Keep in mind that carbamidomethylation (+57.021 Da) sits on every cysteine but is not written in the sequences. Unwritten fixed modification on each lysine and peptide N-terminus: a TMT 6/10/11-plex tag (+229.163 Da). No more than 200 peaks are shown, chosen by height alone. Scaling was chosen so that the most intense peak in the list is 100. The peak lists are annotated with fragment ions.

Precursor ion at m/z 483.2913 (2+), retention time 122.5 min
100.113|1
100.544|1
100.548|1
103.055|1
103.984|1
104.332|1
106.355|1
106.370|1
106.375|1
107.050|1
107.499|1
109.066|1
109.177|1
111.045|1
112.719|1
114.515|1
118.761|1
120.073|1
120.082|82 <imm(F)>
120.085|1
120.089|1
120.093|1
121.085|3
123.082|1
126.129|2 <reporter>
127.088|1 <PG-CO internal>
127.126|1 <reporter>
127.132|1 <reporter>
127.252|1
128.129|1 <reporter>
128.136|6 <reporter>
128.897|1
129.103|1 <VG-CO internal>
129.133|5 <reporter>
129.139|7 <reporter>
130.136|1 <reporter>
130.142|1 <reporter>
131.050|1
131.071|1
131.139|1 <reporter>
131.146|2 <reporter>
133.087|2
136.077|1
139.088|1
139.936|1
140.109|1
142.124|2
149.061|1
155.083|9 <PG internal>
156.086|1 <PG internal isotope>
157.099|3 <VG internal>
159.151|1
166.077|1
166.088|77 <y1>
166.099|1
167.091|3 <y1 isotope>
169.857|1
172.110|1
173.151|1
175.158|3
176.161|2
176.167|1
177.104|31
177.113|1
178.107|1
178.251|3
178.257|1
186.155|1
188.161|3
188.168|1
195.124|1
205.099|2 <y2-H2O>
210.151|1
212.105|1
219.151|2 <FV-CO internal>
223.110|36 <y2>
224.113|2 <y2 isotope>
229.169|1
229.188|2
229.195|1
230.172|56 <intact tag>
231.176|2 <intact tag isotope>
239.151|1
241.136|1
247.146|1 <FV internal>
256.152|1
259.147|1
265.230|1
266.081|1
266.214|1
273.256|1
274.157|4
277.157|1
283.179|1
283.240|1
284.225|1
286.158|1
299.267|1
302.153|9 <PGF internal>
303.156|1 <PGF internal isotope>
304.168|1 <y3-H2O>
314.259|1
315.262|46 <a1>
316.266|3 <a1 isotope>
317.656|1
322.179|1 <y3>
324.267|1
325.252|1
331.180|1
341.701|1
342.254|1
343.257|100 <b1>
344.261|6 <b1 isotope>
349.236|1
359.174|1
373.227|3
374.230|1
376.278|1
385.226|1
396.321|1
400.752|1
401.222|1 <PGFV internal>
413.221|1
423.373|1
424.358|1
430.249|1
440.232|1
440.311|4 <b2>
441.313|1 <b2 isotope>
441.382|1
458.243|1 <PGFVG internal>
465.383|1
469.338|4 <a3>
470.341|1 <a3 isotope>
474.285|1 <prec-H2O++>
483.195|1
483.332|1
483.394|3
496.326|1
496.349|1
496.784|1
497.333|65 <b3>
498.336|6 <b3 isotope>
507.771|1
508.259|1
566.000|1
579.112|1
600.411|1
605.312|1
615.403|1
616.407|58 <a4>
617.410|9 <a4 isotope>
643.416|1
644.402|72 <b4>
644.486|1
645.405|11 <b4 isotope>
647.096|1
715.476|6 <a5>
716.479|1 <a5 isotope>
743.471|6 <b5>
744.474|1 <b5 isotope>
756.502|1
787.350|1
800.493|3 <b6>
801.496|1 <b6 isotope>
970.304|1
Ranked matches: {"IPGFVGF": "99%"}
Calculated mass: 964.5585 Da | Bonds covered: 6 of 6 | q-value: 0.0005 | Protein: LUD domain-containing protein (Dhaf_3084, B8G046) | Location: 145-151 | Organism: Desulfitobacterium hafniense | Observed mass: 964.568 Da | Order taken from the database: none

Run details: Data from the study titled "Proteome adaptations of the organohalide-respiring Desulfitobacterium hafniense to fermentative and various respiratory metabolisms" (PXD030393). This one is from Desulfitobacterium hafniense DCB-2. Sample conditions: strain: DCB-2; material: cells; extract: OFF-Gel peptide fraction; fraction: 04. Protease used: trypsin. Acquisition details: instrument Orbitrap Fusion Lumos, fragmentation HCD.